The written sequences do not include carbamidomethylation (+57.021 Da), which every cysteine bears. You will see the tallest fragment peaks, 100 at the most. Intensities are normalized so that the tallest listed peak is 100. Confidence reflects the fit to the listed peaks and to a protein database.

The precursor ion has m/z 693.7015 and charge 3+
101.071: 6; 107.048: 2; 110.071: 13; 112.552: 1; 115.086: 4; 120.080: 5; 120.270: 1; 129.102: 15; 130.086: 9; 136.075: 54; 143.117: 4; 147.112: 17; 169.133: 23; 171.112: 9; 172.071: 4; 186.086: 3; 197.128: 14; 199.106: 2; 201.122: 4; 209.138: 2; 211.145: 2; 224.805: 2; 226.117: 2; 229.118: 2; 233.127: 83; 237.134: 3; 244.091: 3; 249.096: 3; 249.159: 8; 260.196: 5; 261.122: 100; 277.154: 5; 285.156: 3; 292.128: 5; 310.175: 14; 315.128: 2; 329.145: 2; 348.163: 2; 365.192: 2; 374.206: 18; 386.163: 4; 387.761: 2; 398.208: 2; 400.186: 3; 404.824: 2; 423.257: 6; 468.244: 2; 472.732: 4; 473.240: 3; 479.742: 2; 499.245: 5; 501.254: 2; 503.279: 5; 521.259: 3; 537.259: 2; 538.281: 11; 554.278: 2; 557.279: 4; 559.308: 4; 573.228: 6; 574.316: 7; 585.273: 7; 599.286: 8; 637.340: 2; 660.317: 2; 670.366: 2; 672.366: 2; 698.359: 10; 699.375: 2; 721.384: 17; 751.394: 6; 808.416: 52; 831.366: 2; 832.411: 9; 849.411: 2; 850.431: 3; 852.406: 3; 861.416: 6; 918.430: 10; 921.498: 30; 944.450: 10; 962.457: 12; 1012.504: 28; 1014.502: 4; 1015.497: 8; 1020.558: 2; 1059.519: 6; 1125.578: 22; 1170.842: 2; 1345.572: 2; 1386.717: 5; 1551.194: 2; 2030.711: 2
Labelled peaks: 147.112 is y1 | 310.175 is y2 | 423.257 is y3 | 538.281 is y4 | 751.394 is y6 | 808.416 is y7 | 921.498 is y8 | 1020.558 is y9 | 559.308 is y10^2 | 171.112 is b2 | 599.286 is b5 | 698.359 is b6 | 861.416 is b7 | 962.457 is b8 | 1059.519 is b9 | 129.102 is y1-18 | 130.086 is y1-17 | 521.259 is y4-17 | 944.450 is b8-18 | 472.732 is b8-18^2 | 143.117 is a2 | 670.366 is a6 | 285.156 is LGN internal | 329.145 is NVD internal | 365.192 is QHV internal | 386.163 is GNVD internal | 101.071 is Imm-Q | 110.071 is Imm-H | 136.075 is Imm-Y
Ranked matches:
1. LGYQHVYTPVLGNVDLYK (99%)
Mods: none; Chemical formula: C98H147N23O27; Precursor error: -0.5 ppm; Intensity explained: 39%; Bonds covered: 13 of 17; Order not fixed by the main ion series: L1-G2, Y3-H5, N13-V14

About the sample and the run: Digestion: trypsin. Mass spectrometer: Q Exactive. The peak lists were processed by MaxQuant, which moves fragments of known charge to their 1+ m/z.